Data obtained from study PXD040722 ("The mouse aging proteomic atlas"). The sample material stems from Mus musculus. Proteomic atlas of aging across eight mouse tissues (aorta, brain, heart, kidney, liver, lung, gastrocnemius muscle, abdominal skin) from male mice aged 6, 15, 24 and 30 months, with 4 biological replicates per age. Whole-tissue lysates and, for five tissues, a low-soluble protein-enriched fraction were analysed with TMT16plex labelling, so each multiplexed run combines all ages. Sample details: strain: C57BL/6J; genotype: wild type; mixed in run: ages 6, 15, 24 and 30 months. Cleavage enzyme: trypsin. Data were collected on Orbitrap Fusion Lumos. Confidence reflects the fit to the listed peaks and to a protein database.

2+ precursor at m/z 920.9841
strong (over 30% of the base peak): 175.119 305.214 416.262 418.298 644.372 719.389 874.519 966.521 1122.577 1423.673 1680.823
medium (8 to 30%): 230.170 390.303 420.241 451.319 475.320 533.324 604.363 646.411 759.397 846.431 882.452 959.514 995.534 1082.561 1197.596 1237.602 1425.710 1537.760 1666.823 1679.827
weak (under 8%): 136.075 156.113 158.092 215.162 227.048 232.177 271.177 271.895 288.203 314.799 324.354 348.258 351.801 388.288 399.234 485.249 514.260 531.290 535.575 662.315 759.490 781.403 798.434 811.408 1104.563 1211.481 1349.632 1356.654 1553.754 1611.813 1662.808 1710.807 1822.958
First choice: (+304.21)-IGEDYISDLDQLR (firm, 99%)
PTMs: a TMTpro tag on the N-terminus
Monoisotopic mass: 1839.9539 Da
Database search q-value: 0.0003
Protein's organism: Mus musculus
Measured neutral mass: 1839.954 Da
Order taken from the database: none
Explained peaks: 136.075 = immonium Y, 158.092 = y1-NH3, 175.119 = y1, 271.177 = y2-NH3, 288.203 = y2, 305.214 = intact tag, 390.303 = a1, 399.234 = y3-NH3, 416.262 = y3, 418.298 = b1, 475.320 = b2, 514.260 = y4-NH3, 531.290 = y4, 604.363 = b3, 644.372 = y5, 719.389 = b4, 759.397 = y6, 846.431 = y7, 882.452 = b5, 959.514 = y8, 995.534 = b6, 1082.561 = b7, 1104.563 = y9-H2O, 1122.577 = y9, 1197.596 = b8, 1237.602 = y10, 1349.632 = y11-NH3, 1423.673 = y12, 1425.710 = b10, 1553.754 = b11